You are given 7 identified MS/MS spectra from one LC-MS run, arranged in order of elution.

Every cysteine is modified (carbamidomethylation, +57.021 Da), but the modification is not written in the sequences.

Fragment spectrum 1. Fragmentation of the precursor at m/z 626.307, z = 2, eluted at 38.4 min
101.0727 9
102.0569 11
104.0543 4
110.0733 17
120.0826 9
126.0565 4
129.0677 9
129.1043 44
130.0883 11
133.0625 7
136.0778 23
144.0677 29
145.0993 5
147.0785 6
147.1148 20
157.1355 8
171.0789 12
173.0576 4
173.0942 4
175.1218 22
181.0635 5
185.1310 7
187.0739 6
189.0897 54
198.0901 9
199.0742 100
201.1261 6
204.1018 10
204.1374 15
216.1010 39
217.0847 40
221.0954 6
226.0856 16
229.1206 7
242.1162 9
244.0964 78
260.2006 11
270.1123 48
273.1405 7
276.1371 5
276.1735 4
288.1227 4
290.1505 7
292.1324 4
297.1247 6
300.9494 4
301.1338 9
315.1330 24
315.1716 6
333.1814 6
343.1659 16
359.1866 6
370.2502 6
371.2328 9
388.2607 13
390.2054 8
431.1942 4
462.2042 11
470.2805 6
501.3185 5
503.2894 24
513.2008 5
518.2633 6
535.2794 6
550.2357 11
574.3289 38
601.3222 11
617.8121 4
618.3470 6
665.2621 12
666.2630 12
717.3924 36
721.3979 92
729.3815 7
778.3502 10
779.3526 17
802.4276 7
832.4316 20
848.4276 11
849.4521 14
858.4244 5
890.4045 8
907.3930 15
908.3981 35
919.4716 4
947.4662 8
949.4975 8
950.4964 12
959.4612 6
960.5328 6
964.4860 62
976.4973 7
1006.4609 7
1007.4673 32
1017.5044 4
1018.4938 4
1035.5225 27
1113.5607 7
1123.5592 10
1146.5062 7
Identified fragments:
| m/z | ion |
|---|---|
| 147.1148 | y1 |
| 260.2006 | y2 |
| 388.2607 | y3 |
| 503.2894 | y4 |
| 574.3289 | y5 |
| 721.3979 | y6 |
| 849.4521 | y7 |
| 964.4860 | y8 |
| 1035.5225 | y9 |
| 518.2633 | y9 2+ |
| 217.0847 | b2 |
| 288.1227 | b3 |
| 129.1043 | y1-H2O |
| 130.0883 | y1-NH3 |
| 370.2502 | y3-H2O |
| 371.2328 | y3-NH3 |
| 832.4316 | y7-NH3 |
| 947.4662 | y8-NH3 |
| 1017.5044 | y9-H2O |
| 1018.4938 | y9-NH3 |
| 199.0742 | b2-H2O |
| 270.1123 | b3-H2O |
| 513.2008 | b5-H2O |
| 189.0897 | a2 |
| 145.0993 | TA-CO internal |
| 173.0942 | TA internal |
| 187.0739 | AN(deam) internal |
| 216.1010 | N(deam)Q-CO internal |
| 244.0964 | N(deam)Q internal |
| 276.1371 | QF internal |
| 315.1330 | AN(deam)Q internal |
| 462.2042 | AN(deam)QF internal |
| 101.0727 | imm(Q) |
| 120.0826 | imm(F) |
Peptide: DTAN(deam)QFADQLK
How sure: 99%
Not ruled out: -
Chemical formula: C53H82N14O21; Calculated mass: 1250.5779 Da; Share of listed intensity explained: 56%

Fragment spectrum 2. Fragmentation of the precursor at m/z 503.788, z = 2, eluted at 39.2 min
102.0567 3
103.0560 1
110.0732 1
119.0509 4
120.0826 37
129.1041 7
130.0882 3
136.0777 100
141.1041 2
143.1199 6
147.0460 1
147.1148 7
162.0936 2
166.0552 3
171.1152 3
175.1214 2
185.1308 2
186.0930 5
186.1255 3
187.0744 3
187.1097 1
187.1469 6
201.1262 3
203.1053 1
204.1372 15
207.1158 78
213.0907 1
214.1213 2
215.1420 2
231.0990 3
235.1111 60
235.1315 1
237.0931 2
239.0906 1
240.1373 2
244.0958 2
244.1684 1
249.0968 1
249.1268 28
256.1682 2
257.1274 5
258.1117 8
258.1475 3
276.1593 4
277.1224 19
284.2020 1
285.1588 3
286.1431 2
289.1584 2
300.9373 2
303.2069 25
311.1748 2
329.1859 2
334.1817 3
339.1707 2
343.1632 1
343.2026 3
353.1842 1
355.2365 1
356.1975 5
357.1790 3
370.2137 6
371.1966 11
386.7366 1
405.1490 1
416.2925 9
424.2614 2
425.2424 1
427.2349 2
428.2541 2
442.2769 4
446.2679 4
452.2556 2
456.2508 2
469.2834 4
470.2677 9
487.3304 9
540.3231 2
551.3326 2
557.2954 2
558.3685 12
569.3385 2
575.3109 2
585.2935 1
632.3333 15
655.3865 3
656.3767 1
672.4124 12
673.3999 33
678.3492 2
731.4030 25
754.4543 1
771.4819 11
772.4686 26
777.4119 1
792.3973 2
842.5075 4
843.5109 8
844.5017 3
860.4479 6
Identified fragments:
| m/z | ion |
|---|---|
| 147.1148 | y1 |
| 204.1372 | y2 |
| 303.2069 | y3 |
| 416.2925 | y4 |
| 487.3304 | y5 |
| 244.1684 | y5 2+ |
| 558.3685 | y6 |
| 673.3999 | y7 |
| 772.4686 | y8 |
| 386.7366 | y8 2+ |
| 843.5109 | y9 |
| 235.1111 | b2 |
| 334.1817 | b3 |
| 129.1041 | y1-H2O |
| 130.0882 | y1-NH3 |
| 186.1255 | y2-H2O |
| 187.1097 | y2-NH3 |
| 656.3767 | y7-NH3 |
| 207.1158 | a2 |
| 143.1199 | AV-CO internal |
| 171.1152 | AV internal |
| 185.1308 | AI internal |
| 187.0744 | N(deam)A internal |
| 256.1682 | AAI internal |
| 258.1117 | N(deam)AA internal |
| 284.2020 | AIV internal |
| 286.1431 | AVN(deam) internal |
| 355.2365 | AAIV internal |
| 357.1790 | AVN(deam)A internal |
| 371.1966 | N(deam)AAI internal |
| 136.0777 | imm(Y) |
Peptide: YAVN(deam)AAIVGK
How sure: 99%
Not ruled out: -
Chemical formula: C46H75N11O14; Calculated mass: 1005.5495 Da; Share of listed intensity explained: 59%

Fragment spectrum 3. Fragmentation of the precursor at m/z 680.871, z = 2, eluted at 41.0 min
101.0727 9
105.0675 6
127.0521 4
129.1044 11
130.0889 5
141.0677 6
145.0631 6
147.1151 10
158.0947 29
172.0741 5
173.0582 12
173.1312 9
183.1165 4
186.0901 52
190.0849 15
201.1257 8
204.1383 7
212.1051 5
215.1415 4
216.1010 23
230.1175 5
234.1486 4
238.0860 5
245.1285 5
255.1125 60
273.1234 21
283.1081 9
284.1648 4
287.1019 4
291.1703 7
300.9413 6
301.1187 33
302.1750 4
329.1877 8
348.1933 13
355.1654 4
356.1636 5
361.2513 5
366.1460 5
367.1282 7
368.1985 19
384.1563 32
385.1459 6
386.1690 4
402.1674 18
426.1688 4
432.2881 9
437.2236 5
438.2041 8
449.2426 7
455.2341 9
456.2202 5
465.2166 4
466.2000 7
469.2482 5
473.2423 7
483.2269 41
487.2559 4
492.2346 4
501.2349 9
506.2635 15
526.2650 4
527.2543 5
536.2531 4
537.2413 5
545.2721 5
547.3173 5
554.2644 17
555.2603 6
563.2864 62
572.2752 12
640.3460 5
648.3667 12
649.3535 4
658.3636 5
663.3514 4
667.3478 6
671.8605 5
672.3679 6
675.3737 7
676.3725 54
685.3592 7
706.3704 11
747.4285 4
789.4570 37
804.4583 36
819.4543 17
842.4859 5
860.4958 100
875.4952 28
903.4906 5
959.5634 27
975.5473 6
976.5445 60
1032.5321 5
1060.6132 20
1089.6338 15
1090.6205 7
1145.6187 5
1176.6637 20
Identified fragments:
| m/z | ion |
|---|---|
| 147.1151 | y1 |
| 204.1383 | y2 |
| 291.1703 | y3 |
| 348.1933 | y4 |
| 449.2426 | y5 |
| 506.2635 | y6 |
| 563.2864 | y7 |
| 676.3725 | y8 |
| 789.4570 | y9 |
| 860.4958 | y10 |
| 959.5634 | y11 |
| 1060.6132 | y12 |
| 173.0582 | b2 |
| 301.1187 | b3 |
| 402.1674 | b4 |
| 501.2349 | b5 |
| 572.2752 | b6 |
| 685.3592 | b7 |
| 129.1044 | y1-H2O |
| 130.0889 | y1-NH3 |
| 545.2721 | y7-H2O |
| 658.3636 | y8-H2O |
| 842.4859 | y10-H2O |
| 283.1081 | b3-H2O |
| 384.1563 | b4-H2O |
| 483.2269 | b5-H2O |
| 554.2644 | b6-H2O |
| 667.3478 | b7-H2O |
| 145.0631 | a2 |
| 273.1234 | a3 |
| 473.2423 | a5 |
| 671.8605 | precursor-H2O 2+ |
| 158.0947 | GQ-CO internal |
| 173.1312 | TV-CO internal |
| 183.1165 | TV-H2O internal |
| 186.0901 | GQ internal |
| 201.1257 | TV internal |
| 212.1051 | QT-H2O internal |
| 216.1010 | GGT internal |
| 230.1175 | QT internal |
| 329.1877 | QTV internal |
| 101.0727 | imm(Q) |
| 672.3679 | precursor-H2O 2+ iso1 |
Peptide: N(deam)GQTVAIIGGTGSGK
How sure: 99%
Not ruled out: -
Chemical formula: C56H97N17O22; Calculated mass: 1359.6994 Da; Share of listed intensity explained: 60%

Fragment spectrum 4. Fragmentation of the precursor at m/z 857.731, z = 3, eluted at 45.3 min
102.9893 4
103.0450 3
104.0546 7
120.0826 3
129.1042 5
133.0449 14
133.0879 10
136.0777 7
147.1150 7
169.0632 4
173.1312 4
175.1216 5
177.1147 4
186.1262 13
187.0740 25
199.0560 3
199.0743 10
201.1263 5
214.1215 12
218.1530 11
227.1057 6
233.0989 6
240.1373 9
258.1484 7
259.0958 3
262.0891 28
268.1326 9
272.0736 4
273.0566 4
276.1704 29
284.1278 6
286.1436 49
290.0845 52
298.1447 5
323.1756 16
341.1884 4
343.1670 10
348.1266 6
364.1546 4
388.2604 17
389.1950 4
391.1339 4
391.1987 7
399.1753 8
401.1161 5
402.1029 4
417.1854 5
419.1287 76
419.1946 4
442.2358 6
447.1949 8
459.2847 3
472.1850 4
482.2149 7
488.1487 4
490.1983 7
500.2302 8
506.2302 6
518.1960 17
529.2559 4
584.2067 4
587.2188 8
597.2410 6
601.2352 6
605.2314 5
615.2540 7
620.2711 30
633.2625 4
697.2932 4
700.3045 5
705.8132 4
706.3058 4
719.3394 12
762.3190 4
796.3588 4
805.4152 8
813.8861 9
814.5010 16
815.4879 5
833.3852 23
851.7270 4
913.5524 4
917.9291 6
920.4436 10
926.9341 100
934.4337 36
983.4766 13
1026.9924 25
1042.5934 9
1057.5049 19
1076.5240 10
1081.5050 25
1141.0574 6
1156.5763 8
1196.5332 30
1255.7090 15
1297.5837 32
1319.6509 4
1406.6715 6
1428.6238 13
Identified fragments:
| m/z | ion |
|---|---|
| 147.1150 | y1 |
| 218.1530 | y2 |
| 388.2604 | y4 |
| 805.4152 | y8 |
| 920.4436 | y9 |
| 1057.5049 | y10 |
| 529.2559 | y10 2+ |
| 1156.5763 | y11 |
| 1319.6509 | y12 |
| 1406.6715 | y13 |
| 813.8861 | y15 2+ |
| 926.9341 | y17 2+ |
| 983.4766 | y18 2+ |
| 1026.9924 | y19 2+ |
| 1076.5240 | y20 2+ |
| 1141.0574 | y21 2+ |
| 290.0845 | b2 |
| 419.1287 | b3 |
| 518.1960 | b4 |
| 605.2314 | b5 |
| 129.1042 | y1-H2O |
| 201.1263 | y2-NH3 |
| 917.9291 | y17-H2O 2+ |
| 272.0736 | b2-H2O |
| 401.1161 | b3-H2O |
| 587.2188 | b5-H2O |
| 700.3045 | b6-H2O |
| 133.0449 | a1 |
| 262.0891 | a2 |
| 391.1339 | a3 |
| 851.7270 | precursor-NH3 3+ |
| 169.0632 | EG-H2O internal |
| 187.0740 | EG internal |
| 227.1057 | PE internal |
| 259.0958 | EE internal |
| 284.1278 | PEG internal |
| 286.1436 | DGL internal |
| 447.1949 | PEGY internal |
| 697.2932 | PEGYSY internal |
| 136.0777 | imm(Y) |
Peptide: CEEVSLPEGYSYVHDSTNDGLAK as its M+1 isotope
How sure: 99%
Not ruled out: -
Chemical formula: C109H164N28O42S; Calculated mass: 2569.1279 Da; Share of listed intensity explained: 52%

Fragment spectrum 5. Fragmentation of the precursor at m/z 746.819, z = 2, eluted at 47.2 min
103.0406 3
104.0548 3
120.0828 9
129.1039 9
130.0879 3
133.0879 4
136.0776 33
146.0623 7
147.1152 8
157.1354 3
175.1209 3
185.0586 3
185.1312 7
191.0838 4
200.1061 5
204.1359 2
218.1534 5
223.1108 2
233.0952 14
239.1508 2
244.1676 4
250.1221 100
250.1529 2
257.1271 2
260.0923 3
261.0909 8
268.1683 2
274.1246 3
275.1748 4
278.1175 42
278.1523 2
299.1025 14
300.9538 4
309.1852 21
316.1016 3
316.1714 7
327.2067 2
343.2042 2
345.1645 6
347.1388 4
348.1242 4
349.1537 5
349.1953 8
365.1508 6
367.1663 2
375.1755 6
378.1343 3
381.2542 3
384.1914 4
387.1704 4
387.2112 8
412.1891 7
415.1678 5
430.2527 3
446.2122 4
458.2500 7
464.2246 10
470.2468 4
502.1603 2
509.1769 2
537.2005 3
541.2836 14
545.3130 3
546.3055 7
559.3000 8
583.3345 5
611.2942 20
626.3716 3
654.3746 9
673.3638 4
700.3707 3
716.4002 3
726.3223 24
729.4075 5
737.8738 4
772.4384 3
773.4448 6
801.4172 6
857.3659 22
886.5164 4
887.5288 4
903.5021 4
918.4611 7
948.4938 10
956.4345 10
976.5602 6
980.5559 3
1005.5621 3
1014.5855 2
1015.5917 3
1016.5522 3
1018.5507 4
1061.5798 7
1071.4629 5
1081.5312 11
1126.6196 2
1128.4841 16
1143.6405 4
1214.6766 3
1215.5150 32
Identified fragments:
| m/z | ion |
|---|---|
| 147.1152 | y1 |
| 218.1534 | y2 |
| 349.1953 | y3 |
| 464.2246 | y4 |
| 611.2942 | y5 |
| 726.3223 | y6 |
| 857.3659 | y7 |
| 956.4345 | y8 |
| 1071.4629 | y9 |
| 1128.4841 | y10 |
| 1215.5150 | y11 |
| 278.1175 | b2 |
| 365.1508 | b3 |
| 537.2005 | b5 |
| 129.1039 | y1-H2O |
| 130.0879 | y1-NH3 |
| 446.2122 | y4-H2O |
| 261.0909 | b2-NH3 |
| 347.1388 | b3-H2O |
| 348.1242 | b3-NH3 |
| 250.1221 | a2 |
| 260.0923 | SGD internal |
| 378.1343 | N(deam)FD internal |
| 509.1769 | MN(deam)FD internal |
| 104.0548 | imm(M) |
| 120.0828 | imm(F) |
| 136.0776 | imm(Y) |
Peptide: NYSGDVMN(deam)FDMAK
How sure: 99%
Not ruled out: -
Chemical formula: C63H93N15O23S2; Calculated mass: 1491.6010 Da; Share of listed intensity explained: 52%

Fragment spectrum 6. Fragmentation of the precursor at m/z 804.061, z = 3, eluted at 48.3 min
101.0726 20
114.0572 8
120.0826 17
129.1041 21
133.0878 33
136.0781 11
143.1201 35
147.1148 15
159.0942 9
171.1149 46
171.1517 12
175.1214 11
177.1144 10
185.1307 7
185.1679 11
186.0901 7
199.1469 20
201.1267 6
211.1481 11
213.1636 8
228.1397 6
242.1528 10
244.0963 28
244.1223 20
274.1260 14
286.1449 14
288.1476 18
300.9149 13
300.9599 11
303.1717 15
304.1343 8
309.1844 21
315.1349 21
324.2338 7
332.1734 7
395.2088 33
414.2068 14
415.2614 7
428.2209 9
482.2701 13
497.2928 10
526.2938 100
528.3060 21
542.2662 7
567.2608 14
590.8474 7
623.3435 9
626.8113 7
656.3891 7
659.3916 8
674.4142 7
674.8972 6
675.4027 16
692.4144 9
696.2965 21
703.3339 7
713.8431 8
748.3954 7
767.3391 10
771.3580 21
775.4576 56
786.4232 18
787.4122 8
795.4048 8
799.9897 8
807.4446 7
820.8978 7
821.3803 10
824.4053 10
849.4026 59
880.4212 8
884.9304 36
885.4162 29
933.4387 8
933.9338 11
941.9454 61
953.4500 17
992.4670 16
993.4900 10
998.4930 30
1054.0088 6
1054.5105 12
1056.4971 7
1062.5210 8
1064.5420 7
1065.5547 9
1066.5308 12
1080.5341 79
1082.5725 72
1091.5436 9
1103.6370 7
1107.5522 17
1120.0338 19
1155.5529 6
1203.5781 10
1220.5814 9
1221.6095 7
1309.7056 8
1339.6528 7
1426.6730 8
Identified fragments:
| m/z | ion |
|---|---|
| 175.1214 | y1 |
| 395.2088 | y3 |
| 567.2608 | y5 |
| 696.2965 | y6 |
| 824.4053 | y7 |
| 953.4500 | y8 |
| 1066.5308 | y9 |
| 626.8113 | y10 2+ |
| 1339.6528 | y11 |
| 1426.6730 | y12 |
| 713.8431 | y12 2+ |
| 771.3580 | y13 2+ |
| 820.8978 | y14 2+ |
| 849.4026 | y15 2+ |
| 884.9304 | y16 2+ |
| 941.9454 | y17 2+ |
| 998.4930 | y18 2+ |
| 1062.5210 | y19 2+ |
| 1120.0338 | y20 2+ |
| 1155.5529 | y21 2+ |
| 171.1149 | b2 |
| 286.1449 | b3 |
| 414.2068 | b4 |
| 933.4387 | y17-NH3 2+ |
| 1054.0088 | y19-NH3 2+ |
| 143.1201 | a2 |
| 228.1397 | AGV internal |
| 315.1349 | ADQ internal |
| 428.2209 | ADQL internal |
| 101.0726 | imm(Q) |
| 136.0781 | imm(Y) |
| 159.0942 | imm(W) |
| 933.9338 | y17-NH3 2+ iso1 |
| 1054.5105 | y19-NH3 2+ iso1 |
Peptide: VADQLNAGVDSSWLEKEGDGYR as its M+1 isotope
How sure: 99%
Not ruled out: -
Chemical formula: C103H157N29O38; Calculated mass: 2408.1244 Da; Share of listed intensity explained: 38%

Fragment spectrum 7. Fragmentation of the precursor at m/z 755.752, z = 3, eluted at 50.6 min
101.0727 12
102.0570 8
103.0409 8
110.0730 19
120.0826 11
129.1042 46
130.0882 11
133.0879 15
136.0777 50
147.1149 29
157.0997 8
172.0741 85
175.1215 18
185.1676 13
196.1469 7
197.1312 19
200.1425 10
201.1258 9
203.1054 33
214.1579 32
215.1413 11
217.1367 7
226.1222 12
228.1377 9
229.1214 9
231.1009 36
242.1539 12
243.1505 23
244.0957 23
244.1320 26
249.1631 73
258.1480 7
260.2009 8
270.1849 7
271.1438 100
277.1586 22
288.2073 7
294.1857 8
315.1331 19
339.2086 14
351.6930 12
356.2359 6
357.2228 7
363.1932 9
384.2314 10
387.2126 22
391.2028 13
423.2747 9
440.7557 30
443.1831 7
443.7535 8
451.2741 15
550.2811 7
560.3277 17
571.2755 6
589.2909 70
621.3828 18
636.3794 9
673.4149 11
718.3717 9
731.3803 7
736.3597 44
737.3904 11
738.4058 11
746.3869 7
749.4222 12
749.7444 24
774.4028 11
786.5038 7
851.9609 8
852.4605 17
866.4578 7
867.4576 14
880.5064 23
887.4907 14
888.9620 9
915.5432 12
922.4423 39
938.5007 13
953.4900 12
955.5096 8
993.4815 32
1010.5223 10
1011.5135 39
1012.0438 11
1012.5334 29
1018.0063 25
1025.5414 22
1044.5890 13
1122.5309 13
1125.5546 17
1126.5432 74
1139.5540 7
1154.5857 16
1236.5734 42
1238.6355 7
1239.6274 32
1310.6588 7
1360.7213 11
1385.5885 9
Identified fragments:
| m/z | ion |
|---|---|
| 147.1149 | y1 |
| 260.2009 | y2 |
| 560.3277 | y4 |
| 673.4149 | y5 |
| 786.5038 | y6 |
| 915.5432 | y7 |
| 1044.5890 | y8 |
| 1360.7213 | y11 |
| 955.5096 | y16 2+ |
| 1012.0438 | y17 2+ |
| 242.1539 | b2 |
| 129.1042 | y1-H2O |
| 130.0882 | y1-NH3 |
| 451.2741 | b4-H2O |
| 351.6930 | b6-H2O 2+ |
| 774.4028 | b7-NH3 |
| 387.2126 | b7-H2O 2+ |
| 887.4907 | b8-NH3 |
| 443.7535 | b8-H2O 2+ |
| 101.0727 | a1 |
| 214.1579 | a2 |
| 749.7444 | precursor-NH3 3+ |
| 102.0570 | imm(E) |
| 110.0730 | imm(H) |
| 136.0777 | imm(Y) |
Peptide: QIINNHAISTQEELLHYLK as its M+1 isotope
How sure: 95%
Not ruled out: -
Chemical formula: C101H162N28O31; Calculated mass: 2263.1961 Da; Share of listed intensity explained: 22%

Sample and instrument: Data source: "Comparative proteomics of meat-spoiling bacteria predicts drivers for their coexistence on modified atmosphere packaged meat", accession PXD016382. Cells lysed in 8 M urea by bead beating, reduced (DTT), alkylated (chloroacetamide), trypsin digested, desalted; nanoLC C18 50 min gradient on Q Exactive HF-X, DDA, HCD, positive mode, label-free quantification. Experimental condition: material: bacterial cells; medium: meat simulation medium; time: exponential growth phase. Protein digestion was performed with trypsin. Mass spectrometer: Q Exactive HF-X. Fragmentation method: HCD.